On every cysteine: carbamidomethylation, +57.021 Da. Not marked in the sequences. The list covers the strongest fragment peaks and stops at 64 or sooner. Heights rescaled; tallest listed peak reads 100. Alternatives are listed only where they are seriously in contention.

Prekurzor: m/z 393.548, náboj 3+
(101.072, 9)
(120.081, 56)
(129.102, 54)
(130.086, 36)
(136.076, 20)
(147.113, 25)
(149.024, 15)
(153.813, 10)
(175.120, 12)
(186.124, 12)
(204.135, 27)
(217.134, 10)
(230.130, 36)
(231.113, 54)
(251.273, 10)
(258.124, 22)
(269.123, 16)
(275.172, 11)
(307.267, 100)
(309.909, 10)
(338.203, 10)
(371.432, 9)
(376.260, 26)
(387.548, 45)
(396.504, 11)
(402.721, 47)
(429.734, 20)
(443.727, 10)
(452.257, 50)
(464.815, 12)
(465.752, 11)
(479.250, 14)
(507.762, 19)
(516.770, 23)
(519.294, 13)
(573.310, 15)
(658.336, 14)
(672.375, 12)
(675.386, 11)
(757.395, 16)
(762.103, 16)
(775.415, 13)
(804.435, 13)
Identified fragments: y1+ at 147.113; y2+ at 204.135; y3+ at 275.172; y5+ at 519.294; y6+ at 675.386; y6++ at 338.203; y7+ at 804.435; y7++ at 402.721; y8++ at 452.257; b6+ at 757.395; b9++ at 516.770; y1-H2O+ at 129.102; y1-NH3+ at 130.086; y2-H2O+ at 186.124; b2-H2O+ at 258.124; b7-H2O++ at 443.727; b8-H2O++ at 479.250; b9-H2O++ at 507.762; a1+ at 101.072; precursor-H2O+++ at 387.548; immonium F at 120.081
Candidate: QFVERPFAGK, secure, 99%
Mods: none
Matched intensity: 54%
Bond coverage: 8 of 9
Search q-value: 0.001
Observed mass: 1177.622 Da

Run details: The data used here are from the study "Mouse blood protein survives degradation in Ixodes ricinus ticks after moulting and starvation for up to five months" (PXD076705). Species of origin: Ixodes ricinus. Sample details: material: whole tick protein extract (pooled ticks). Proteins were subjected to digestion with trypsin. Instrument = Q Exactive HF; fragmentation = HCD.